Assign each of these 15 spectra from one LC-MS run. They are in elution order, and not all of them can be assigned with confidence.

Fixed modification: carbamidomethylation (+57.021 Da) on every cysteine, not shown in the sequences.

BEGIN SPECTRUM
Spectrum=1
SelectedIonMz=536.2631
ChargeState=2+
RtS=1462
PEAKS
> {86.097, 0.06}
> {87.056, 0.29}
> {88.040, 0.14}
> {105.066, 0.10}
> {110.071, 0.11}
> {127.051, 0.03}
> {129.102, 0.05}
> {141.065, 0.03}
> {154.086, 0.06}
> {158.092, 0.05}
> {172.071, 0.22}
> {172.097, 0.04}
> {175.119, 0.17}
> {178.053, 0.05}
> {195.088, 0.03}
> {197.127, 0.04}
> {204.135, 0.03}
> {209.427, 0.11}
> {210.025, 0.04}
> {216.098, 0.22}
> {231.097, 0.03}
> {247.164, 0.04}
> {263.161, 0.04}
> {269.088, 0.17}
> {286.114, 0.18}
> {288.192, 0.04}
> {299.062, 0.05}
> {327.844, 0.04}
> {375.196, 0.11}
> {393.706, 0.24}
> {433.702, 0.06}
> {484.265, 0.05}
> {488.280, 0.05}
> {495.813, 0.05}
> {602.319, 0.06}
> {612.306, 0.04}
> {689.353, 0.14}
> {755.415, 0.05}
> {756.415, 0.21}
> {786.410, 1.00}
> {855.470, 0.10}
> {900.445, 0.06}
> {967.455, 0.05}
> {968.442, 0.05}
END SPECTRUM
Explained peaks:
175.12	y1 +R
375.20	y3 +AE
488.28	y4 +L
602.32	y5 +N
689.35	y6 +S
786.41	y7 +P
393.71	y7++
900.45	y8 +N
172.07	b2 +NG
286.11	b3 +N
158.09	y1-NH3
269.09	b3-NH3
87.06	a1
86.10	imm(L/I)
Candidates, best first:
  NGNPSNLAER | 0.99

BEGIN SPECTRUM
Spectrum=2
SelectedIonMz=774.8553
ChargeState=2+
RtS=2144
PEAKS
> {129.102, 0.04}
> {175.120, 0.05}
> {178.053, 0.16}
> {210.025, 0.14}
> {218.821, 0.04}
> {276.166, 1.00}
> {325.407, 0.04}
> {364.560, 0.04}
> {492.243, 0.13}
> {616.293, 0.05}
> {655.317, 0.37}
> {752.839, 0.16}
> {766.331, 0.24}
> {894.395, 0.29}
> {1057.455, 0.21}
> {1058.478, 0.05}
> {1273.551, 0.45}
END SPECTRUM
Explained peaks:
175.12	y1 +R
276.17	y2 +T
492.24	y4 +TD
894.40	y7 +WTD
655.32	b6
1057.46	b9 +WTD
1273.55	b11 +TD
766.33	precursor-NH3++
Candidates, best first:
  RNTPADWTDTDTR | 0.90

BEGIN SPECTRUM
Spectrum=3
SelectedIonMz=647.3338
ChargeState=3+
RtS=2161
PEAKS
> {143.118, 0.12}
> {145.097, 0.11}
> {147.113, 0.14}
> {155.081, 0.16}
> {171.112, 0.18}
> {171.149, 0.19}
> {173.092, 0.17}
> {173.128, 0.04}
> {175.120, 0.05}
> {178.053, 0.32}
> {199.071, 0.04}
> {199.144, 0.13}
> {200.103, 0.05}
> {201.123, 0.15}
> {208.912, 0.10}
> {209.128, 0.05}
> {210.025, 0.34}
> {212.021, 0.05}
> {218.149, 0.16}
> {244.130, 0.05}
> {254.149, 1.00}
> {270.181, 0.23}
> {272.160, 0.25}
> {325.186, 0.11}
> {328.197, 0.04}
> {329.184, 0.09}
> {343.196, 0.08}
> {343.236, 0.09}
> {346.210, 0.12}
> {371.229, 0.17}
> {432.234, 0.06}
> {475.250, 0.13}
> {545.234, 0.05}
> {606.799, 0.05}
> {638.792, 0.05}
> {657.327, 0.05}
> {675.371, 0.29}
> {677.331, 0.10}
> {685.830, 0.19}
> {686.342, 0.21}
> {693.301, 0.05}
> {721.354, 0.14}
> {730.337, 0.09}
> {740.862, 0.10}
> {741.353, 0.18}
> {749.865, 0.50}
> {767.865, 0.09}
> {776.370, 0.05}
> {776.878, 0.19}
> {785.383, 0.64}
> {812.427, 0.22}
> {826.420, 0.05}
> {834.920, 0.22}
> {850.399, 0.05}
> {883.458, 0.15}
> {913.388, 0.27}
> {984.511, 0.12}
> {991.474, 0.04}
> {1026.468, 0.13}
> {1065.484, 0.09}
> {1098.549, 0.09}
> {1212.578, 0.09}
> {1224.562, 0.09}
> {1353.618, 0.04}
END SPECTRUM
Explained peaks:
147.11	y1 +K
218.15	y2 +A
346.21	y3 +Q
475.25	y4 +E
675.37	y6 +SL
812.43	y7 +H
883.46	y8 +A
984.51	y9 +T
1098.55	y10 +N
1212.58	y11 +N
606.80	y11++
657.33	y12++ +T
685.83	y13++ +G
721.35	y14++ +A
749.87	y15++ +G
785.38	y16++ +A
834.92	y17++ +V
173.09	b2 +AT
272.16	b3 +V
371.23	b4 +V
201.12	y2-NH3
328.20	y3-H2O
329.18	y3-NH3
1353.62	y13-NH3
677.33	y13-NH3++
740.86	y15-H2O++
741.35	y15-NH3++
776.37	y16-H2O++
776.88	y16-NH3++
155.08	b2-H2O
254.15	b3-H2O
145.10	a2
343.24	a4
143.12	internal VA-CO
171.11	internal VA
171.15	internal VV-CO
199.14	internal VV
200.10	internal QA
270.18	internal VVA
Candidates, best first:
  ATVVAGAGTNNTAHSLEQAK | 0.99

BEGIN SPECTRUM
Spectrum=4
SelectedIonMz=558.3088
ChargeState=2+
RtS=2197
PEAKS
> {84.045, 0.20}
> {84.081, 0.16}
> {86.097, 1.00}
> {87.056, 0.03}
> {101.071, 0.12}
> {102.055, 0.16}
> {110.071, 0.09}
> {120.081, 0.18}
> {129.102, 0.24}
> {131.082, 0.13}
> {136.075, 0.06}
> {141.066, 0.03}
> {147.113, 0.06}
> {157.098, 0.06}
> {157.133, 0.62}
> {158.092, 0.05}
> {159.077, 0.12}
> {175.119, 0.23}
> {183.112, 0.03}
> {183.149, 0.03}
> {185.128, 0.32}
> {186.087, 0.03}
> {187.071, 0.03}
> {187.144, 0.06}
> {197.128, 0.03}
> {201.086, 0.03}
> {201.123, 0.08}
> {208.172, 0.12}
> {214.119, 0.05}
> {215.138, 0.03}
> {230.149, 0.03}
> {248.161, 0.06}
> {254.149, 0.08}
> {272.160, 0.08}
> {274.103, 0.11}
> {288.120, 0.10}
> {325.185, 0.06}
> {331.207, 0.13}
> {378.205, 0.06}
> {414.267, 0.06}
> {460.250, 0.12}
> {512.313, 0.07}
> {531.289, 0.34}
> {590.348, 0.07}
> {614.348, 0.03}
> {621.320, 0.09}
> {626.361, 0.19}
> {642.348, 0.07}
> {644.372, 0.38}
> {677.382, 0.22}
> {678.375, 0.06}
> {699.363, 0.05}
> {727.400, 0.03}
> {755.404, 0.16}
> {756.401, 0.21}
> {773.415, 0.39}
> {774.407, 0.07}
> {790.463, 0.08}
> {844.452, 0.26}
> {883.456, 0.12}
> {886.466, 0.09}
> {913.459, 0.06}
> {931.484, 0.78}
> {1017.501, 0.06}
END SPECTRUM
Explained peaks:
175.12	y1 +R
331.21	y3 +GV
460.25	y4 +E
531.29	y5 +A
644.37	y6 +L
773.42	y7 +E
844.45	y8 +A
931.48	y9 +S
185.13	b2 +AL
272.16	b3 +S
158.09	y1-NH3
626.36	y6-H2O
755.40	y7-H2O
378.21	y7-H2O++
254.15	b3-H2O
325.19	b4-H2O
157.13	a2
129.10	internal GV-CO
131.08	internal SA-CO
141.07	internal SA-H2O
157.10	internal GV
159.08	internal SA
183.11	internal LS-H2O
187.07	internal EG
201.09	internal AE
201.12	internal LS
288.12	internal SAE
84.05	imm(E-H2O)
86.10	imm(L/I)
102.06	imm(E)
Candidates, best first:
  ALSAELAEGVR | 0.99

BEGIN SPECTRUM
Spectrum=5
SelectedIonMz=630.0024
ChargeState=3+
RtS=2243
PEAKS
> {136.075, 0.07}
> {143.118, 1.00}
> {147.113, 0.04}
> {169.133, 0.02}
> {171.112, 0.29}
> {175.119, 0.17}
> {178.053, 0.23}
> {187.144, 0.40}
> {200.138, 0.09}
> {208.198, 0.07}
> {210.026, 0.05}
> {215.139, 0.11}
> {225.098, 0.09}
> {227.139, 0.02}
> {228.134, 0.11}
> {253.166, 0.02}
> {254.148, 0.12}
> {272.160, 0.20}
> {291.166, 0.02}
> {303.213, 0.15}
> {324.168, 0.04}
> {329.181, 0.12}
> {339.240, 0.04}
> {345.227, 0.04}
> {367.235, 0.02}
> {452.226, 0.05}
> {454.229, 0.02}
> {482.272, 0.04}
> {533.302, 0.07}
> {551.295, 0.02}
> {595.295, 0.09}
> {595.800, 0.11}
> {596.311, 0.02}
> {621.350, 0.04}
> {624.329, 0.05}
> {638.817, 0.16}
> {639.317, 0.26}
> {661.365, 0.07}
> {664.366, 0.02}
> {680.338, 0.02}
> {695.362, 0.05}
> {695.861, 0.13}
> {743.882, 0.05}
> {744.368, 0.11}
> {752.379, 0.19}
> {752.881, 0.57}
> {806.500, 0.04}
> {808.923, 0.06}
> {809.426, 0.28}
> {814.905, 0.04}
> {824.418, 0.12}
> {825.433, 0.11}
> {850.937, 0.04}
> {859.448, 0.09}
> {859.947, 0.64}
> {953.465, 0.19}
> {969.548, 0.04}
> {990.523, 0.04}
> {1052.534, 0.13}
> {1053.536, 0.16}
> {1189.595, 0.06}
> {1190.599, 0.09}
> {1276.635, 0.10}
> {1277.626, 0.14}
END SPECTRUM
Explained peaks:
175.12	y1 +R
303.21	y2 +K
533.30	y4 +TE
661.37	y5 +Q
824.42	y6 +Y
953.47	y7 +E
1052.53	y8 +V
1189.60	y9 +H
595.30	y9++
1276.64	y10 +S
638.82	y10++
695.36	y11++ +I
752.38	y12++ +N
808.92	y13++ +I
859.45	y14++ +T
171.11	b2 +GI
272.16	b3 +T
850.94	y14-NH3++
254.15	b3-H2O
367.24	b4-H2O
143.12	a2
624.33	precursor-NH3+++
187.14	internal IT-CO
200.14	internal IN-CO
215.14	internal IT
225.10	internal SH
228.13	internal IN
324.17	internal SHV
329.18	internal TIN
452.23	internal NISH
136.08	imm(Y)
595.80	y9++ iso1
1053.54	y8 iso1
1190.60	y9 iso1
Candidates, best first:
  GITINISHVEYQTEKR | 0.99

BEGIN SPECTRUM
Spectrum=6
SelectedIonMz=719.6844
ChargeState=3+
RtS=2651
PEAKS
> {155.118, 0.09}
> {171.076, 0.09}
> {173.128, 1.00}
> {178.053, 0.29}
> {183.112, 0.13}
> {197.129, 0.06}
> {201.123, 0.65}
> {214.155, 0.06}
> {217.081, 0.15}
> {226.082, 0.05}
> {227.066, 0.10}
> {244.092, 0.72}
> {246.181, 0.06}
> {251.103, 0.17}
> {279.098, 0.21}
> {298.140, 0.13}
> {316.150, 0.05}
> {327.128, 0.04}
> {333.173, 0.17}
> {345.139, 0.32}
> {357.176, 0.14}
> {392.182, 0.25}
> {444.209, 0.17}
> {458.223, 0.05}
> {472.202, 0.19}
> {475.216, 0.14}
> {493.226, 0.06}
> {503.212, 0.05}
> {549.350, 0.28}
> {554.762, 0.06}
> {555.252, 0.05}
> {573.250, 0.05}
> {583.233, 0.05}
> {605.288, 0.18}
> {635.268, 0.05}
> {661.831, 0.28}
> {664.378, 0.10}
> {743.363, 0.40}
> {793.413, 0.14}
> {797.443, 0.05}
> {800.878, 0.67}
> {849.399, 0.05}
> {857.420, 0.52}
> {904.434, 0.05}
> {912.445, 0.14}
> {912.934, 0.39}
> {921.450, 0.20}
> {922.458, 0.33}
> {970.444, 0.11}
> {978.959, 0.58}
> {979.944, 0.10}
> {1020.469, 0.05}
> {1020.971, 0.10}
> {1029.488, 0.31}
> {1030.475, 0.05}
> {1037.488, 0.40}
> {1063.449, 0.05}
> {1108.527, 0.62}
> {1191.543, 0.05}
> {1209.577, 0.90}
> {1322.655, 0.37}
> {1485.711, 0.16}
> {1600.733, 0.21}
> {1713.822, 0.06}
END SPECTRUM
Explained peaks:
246.18	y2 +VK
197.13	y3++ +F
549.35	y4 +R
664.38	y5 +D
793.41	y6 +E
922.46	y7 +E
1037.49	y8 +D
1108.53	y9 +A
554.76	y9++
1209.58	y10 +T
605.29	y10++
1322.66	y11 +L
661.83	y11++
1485.71	y12 +Y
743.36	y12++
1600.73	y13 +D
800.88	y13++
1713.82	y14 +I
857.42	y14++
921.45	y15++ +Q
978.96	y16++ +D
1029.49	y17++ +T
201.12	b2 +VT
316.15	b3 +D
444.21	b4 +Q
1020.47	y8-NH3
912.45	y15-H2O++
912.93	y15-NH3++
970.44	y16-NH3++
1020.97	y17-NH3++
183.11	b2-H2O
298.14	b3-H2O
173.13	a2
217.08	internal TD
244.09	internal DQ
251.10	internal DY-CO
279.10	internal DY
327.13	internal TDQ-H2O
345.14	internal TDQ
357.18	internal DQI
392.18	internal IDY
458.22	internal TDQI
472.20	internal DQID
493.23	internal DYLT
Candidates, best first:
  VTDQIDYLTADEEDRFVK | 0.99

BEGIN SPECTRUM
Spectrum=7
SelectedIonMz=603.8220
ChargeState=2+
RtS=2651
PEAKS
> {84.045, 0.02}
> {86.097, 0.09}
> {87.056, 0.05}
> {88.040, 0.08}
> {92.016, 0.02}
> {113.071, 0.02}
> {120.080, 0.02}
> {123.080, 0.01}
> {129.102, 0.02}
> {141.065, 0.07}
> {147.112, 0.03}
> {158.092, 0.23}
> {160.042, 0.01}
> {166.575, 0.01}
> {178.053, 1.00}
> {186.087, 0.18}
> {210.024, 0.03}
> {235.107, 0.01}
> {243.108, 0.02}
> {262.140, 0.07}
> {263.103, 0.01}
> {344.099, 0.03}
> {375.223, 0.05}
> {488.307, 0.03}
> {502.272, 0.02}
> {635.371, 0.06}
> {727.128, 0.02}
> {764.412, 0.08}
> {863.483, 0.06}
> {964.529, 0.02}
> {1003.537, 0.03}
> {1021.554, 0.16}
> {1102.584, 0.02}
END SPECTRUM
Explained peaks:
147.11	y1 +K
262.14	y2 +D
375.22	y3 +L
488.31	y4 +L
635.37	y5 +F
764.41	y6 +E
863.48	y7 +V
964.53	y8 +T
1021.55	y9 +G
186.09	b2 +NA
243.11	b3 +G
129.10	y1-H2O
1003.54	y9-H2O
502.27	y9-H2O++
87.06	a1
158.09	a2
84.05	imm(E-H2O)
86.10	imm(L/I)
88.04	imm(D)
120.08	imm(F)
Candidates, best first:
  NAGTVEFLLDK | 0.99

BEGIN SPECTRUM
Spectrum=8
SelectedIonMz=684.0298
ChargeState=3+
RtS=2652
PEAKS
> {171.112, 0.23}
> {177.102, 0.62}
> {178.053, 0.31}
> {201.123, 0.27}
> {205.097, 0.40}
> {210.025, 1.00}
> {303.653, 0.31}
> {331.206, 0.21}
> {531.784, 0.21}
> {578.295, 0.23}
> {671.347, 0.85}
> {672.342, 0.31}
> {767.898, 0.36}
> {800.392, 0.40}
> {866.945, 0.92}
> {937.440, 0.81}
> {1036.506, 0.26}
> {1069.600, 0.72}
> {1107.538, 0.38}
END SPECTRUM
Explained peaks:
331.21	y3 +GVR
671.35	y7
800.39	y8 +E
937.44	y9 +H
1036.51	y10 +V
1107.54	y11 +A
767.90	y16++
866.95	y18++ +PT
205.10	b2 +GF
177.10	a2
171.11	internal AV
201.12	internal TV
Candidates, best first:
  GFIPTGGTVLAVHEPAGDGVR | 0.90

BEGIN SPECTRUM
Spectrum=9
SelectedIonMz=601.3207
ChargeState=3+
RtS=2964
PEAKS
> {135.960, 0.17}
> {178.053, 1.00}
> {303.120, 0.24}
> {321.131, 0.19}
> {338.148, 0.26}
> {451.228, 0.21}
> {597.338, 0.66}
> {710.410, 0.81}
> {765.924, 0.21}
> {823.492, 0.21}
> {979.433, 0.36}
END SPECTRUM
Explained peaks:
710.41	y6
823.49	y7 +L
979.43	b9
Candidates, best first:
  DGVEAHLQELLAEHIK | 0.90

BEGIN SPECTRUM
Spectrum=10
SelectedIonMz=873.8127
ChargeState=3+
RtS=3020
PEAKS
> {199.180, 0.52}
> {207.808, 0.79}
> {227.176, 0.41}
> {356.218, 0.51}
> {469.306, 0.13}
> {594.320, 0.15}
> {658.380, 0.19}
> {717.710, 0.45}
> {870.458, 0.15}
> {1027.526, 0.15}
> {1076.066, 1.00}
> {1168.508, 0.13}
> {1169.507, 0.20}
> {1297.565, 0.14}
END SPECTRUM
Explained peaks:
658.38	y6
870.46	y8 +PD
1027.53	y21++
1076.07	y22++ +P
227.18	b2 +LI
356.22	b3 +E
469.31	b4 +L
199.18	a2
Candidates, best first:
  LIELPPGTAGLPGHGPELPDLPTTAR | 0.60

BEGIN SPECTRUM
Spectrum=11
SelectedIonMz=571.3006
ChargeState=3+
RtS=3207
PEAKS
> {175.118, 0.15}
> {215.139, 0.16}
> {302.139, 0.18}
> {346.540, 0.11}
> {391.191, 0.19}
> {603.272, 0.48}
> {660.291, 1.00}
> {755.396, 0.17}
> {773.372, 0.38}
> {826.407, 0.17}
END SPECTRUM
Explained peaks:
175.12	y1 +R
391.19	y3 +TD
603.27	y5 +PD
302.14	y5++
660.29	y6 +G
773.37	y7 +L
755.40	b8
215.14	a2
Candidates, best first:
  ELLGEAAAALLGPDTDR | 0.90

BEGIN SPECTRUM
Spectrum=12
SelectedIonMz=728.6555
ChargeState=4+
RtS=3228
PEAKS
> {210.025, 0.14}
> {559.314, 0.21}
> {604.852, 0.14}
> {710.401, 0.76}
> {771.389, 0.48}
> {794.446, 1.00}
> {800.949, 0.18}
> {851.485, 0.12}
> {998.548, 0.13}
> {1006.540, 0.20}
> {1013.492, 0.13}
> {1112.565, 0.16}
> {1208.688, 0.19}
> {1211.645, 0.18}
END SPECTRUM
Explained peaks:
559.31	y5
771.39	y7 +PD
998.55	y9 +KV
1208.69	y11 +PL
604.85	y11++
710.40	y13++ +PN
794.45	y15++ +PA
1013.49	b9
1112.57	b10 +V
1211.65	b11 +V
Candidates, best first:
  DVSLYHIGQVVLPAPNPLKVPDLGVDR | 0.90

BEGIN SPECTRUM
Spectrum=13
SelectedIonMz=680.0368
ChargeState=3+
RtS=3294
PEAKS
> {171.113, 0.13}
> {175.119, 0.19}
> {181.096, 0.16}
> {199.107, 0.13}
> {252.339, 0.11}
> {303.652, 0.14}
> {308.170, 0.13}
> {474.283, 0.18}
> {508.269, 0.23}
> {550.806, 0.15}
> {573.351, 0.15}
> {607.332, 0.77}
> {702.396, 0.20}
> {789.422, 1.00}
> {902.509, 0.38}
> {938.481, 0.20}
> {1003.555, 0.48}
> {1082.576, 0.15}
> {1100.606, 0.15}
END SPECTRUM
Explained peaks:
175.12	y1 +R
474.28	y3 +WL
573.35	y4 +V
702.40	y5 +E
789.42	y6 +S
902.51	y7 +I
1003.56	y8 +T
1100.61	y9 +P
550.81	y9++
508.27	b4
607.33	b5 +V
938.48	b8 +PSF
171.11	internal AV
181.10	internal PT-H2O
199.11	internal PT
308.17	internal HAV
Candidates, best first:
  LWHAVPSFPTISEVWLR | 0.99

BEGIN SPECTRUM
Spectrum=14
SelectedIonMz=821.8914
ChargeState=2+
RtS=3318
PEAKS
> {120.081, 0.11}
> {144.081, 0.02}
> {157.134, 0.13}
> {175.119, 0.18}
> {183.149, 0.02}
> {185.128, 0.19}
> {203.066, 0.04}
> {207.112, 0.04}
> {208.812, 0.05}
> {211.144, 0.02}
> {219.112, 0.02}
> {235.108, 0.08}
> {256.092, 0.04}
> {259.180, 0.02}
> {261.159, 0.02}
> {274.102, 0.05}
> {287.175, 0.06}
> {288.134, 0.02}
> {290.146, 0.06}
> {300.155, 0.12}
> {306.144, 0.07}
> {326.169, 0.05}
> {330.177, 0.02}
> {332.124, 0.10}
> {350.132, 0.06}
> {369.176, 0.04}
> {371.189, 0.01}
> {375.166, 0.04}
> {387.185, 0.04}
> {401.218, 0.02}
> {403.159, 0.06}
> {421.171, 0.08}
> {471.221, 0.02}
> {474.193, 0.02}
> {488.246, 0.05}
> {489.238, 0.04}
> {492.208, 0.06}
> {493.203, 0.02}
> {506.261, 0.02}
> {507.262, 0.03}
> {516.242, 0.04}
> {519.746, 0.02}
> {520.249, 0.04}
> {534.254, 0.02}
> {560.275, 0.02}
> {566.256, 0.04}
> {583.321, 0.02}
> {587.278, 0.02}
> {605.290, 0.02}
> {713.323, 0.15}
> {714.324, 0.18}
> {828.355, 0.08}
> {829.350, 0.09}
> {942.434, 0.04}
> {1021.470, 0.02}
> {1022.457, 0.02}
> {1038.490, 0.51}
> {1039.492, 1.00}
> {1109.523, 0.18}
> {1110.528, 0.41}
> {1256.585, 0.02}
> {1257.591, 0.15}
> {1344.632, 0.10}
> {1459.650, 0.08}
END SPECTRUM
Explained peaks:
175.12	y1 +R
290.15	y2 +D
566.26	y4 +FE
713.32	y5 +F
828.36	y6 +D
471.22	y7++ +I
1038.49	y8 +P
519.75	y8++
1109.52	y9 +A
1256.59	y10 +F
185.13	b2 +LA
300.16	b3 +D
387.19	b4 +S
534.25	b5 +F
605.29	b6 +A
1021.47	y8-NH3
369.18	b4-H2O
516.24	b5-H2O
587.28	b6-H2O
157.13	a2
506.26	a5
256.09	internal ADS-H2O
274.10	internal ADS
288.13	internal SFA-H2O
306.14	internal SFA
326.17	internal PID
332.12	internal DSF-H2O
350.13	internal DSF
421.17	internal ADSF
120.08	imm(F)
Candidates, best first:
  LADSFAPIDFFEDR | 0.99

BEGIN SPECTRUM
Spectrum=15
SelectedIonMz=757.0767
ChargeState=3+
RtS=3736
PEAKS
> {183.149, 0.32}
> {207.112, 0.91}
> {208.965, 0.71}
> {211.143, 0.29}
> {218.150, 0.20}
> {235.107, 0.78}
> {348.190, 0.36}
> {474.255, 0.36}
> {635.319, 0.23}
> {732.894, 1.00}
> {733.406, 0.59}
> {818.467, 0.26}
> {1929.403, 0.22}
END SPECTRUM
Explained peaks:
218.15	y2 +AK
818.47	y8
732.89	y14++
235.11	b2 +SF
348.19	b3 +L
207.11	a2
Candidates, best first:
  SFLLDQTPQLGNHPYGLAVAK | 0.90

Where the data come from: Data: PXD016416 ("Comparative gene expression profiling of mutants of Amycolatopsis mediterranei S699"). The biological material was derived from Amycolatopsis mediterranei S699. Proteolysis was carried out with trypsin. The mass spectrometer used for acquisition was Q Exactive.